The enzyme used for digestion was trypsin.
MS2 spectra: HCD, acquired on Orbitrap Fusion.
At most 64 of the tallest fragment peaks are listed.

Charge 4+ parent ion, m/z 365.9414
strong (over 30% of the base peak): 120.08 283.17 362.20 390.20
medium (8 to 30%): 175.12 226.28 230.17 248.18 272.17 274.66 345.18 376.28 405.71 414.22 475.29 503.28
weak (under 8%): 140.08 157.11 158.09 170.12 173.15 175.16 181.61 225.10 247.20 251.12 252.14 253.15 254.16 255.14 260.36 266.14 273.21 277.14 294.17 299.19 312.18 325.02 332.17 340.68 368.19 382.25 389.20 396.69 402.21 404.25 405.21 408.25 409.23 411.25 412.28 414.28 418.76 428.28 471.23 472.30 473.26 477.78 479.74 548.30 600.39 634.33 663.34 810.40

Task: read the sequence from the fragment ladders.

For precursor m/z 365.9414 and charge 4+: neutral mass 1459.736 Da.

From the C-terminus, the y series, with water plus one proton (19.018) as its origin:
y1 175.12: +156.10 = R
y2 272.17: +97.05 = P
y3 428.28: +156.11 = R
Going from the last y ion to the whole peptide (MH+): 1032.46 = unidentified residues

b ions in order from the N-terminus, measured from a proton (1.007):
b1 390.20: +389.19 = C(+57.02) with the terminal +229.16
b2 503.28: +113.08 = L/I
b3 634.33: +131.05 = M

b 634.33 plus y 428.28 differs from the neutral mass plus two protons by 399.14 = unidentified residues

These singly charged ions give only part of the sequence: [+229.1629]-C[+57.0215]LM(399.14 Da)RPR. I and L are not distinguished.

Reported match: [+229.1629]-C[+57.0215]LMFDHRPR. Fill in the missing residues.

399.14 Da is FDH, whose residues add up to 399.154.
Peptide mass: 1459.738 Da (calculated).

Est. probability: 99%
Peak annotations: y4++ = 283.17 | b1+ = 390.20 | imm. F = 120.08 | a1+ = 362.20 | cleaved tag = 230.17 | b2+ = 503.28 | y2+ = 272.17 | y4-NH3++ = 274.66 | y6++ = 414.22 | a2+ = 475.29 | y1+ = 175.12 | y6-NH3++ = 405.71 | y7++ = 479.74 | y6-H2O++ = 405.21 | y4-NH3+ = 548.30 | y5-NH3++ = 332.17 | y5++ = 340.68 | y3-NH3+ = 411.25 | y1-H2O+ = 157.11 | internal-HR = 294.17 | y2-NH3+ = 255.14 | y2-H2O+ = 254.16 | y3+ = 428.28 | y5-NH3+ = 663.34 | y6-NH3+ = 810.40 | y1-NH3+ = 158.09 | b3+ = 634.33